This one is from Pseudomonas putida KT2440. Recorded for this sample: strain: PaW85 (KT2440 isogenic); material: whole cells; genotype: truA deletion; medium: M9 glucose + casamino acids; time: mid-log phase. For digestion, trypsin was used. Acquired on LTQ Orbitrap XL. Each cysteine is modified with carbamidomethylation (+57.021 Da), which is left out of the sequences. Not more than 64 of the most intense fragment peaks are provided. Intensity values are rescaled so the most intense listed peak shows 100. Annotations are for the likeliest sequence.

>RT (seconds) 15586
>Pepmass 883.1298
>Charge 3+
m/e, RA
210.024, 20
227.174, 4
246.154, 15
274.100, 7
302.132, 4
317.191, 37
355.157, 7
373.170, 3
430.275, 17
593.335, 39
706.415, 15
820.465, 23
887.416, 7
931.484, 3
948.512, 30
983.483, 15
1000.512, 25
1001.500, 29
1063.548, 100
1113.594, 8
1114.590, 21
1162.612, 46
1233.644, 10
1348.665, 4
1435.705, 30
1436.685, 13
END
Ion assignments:
int LI 227.174
y2+ 246.154
int SDA 274.100
int SDV 302.132
y3+ 317.191
int GLSD 373.170
y4+ 430.275
y5+ 593.335
y6+ 706.415
y7+ 820.465
b9+ 887.416
y8-NH3+ 931.484
y8+ 948.512
b10-NH3+ 983.483
b10+ 1000.512
y9+ 1063.548
b11+ 1113.594
y10+ 1162.612
y11+ 1233.644
y12+ 1348.665
y13+ 1435.705
Proposed peptide: LNGMGLSDVLIVSDAVDQNLYLAAR (almost certain)
PTMs: none; Calculated monoisotopic mass: 2646.3687 Da; Error: -0.4 ppm; Bond coverage: 15 of 24; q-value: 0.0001; Protein: Large ribosomal subunit protein uL4 (rplD, Q88QN4); Order not fixed by the main ion series: L1-V9, A24-R25